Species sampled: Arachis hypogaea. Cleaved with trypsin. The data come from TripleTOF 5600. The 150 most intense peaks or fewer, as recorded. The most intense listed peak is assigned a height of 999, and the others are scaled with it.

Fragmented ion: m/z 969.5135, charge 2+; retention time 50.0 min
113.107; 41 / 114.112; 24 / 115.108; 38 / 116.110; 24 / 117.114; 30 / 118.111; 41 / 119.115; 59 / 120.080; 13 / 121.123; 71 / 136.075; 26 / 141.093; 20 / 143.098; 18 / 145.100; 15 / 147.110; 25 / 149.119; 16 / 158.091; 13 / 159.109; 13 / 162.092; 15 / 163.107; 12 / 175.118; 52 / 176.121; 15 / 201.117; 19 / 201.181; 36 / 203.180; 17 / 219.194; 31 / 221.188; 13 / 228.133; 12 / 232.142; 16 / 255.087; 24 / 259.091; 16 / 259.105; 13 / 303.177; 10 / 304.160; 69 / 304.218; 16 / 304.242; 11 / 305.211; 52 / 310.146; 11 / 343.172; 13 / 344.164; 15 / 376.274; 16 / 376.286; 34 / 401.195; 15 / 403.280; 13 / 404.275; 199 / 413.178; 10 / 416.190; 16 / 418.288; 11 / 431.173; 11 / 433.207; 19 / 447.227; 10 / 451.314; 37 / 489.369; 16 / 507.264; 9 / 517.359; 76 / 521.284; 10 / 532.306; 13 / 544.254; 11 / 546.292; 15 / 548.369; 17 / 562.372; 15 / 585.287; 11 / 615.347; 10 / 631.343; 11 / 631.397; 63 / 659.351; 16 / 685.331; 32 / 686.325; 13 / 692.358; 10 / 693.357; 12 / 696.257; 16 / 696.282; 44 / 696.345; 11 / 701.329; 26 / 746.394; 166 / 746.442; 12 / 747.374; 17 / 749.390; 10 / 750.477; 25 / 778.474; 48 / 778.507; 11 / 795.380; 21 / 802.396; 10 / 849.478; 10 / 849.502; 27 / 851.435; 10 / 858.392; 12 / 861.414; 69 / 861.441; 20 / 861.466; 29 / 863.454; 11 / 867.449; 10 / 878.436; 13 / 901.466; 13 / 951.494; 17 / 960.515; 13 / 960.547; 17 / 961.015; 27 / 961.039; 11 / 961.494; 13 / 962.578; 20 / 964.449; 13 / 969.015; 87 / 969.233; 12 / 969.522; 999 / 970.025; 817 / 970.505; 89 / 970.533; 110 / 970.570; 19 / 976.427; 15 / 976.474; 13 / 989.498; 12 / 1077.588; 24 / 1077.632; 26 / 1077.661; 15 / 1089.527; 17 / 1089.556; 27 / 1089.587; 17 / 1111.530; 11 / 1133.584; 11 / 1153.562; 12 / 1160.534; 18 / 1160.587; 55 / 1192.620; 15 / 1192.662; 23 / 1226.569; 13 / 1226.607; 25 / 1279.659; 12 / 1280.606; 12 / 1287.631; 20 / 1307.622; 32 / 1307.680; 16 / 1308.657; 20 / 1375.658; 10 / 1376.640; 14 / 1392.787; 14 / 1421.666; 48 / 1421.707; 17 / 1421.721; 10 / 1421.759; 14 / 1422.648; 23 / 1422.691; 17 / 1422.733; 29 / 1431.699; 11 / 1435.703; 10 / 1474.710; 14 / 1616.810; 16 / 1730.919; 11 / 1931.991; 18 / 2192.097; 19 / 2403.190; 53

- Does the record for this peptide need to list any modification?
  Yes. Modification list: an iTRAQ 8-plex tag on the N-terminus.

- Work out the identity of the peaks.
  175.118 y1 +R, 304.160 y2 +E, 433.207 y3 +E, 546.292 y4 +L, 746.394 y6 +SI, 861.441 y7 +D, 976.474 y8 +D, 1089.556 y9 +I, 1160.587 y10 +A, 1307.622 y11 +F, 1421.707 y12 +N, 404.275 b1 +[iTRAQ8plex]-V, 517.359 b2 +L, 631.397 b3 +N, 778.474 b4 +F, 849.502 b5 +A, 1077.632 b7 +ID, 1192.662 b8 +D, 1392.787 b10 +SI, 158.091 y1-NH3, 376.286 a1, 489.369 a2, 960.515 precursor-H2O++, 961.015 precursor-NH3++, 447.227 int(FAID), 113.107 tag reporter, 114.112 tag reporter, 115.108 tag reporter, 116.110 tag reporter, 117.114 tag reporter, 118.111 tag reporter, 119.115 tag reporter, 176.121 y1 isotope

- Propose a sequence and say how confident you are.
  [iTRAQ8plex]-VLNFAIDDSILEER (prob. 0.99)

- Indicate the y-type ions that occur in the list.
  y1, y2, y3, y4, y6, y7, y8, y9, y10, y11 and y12.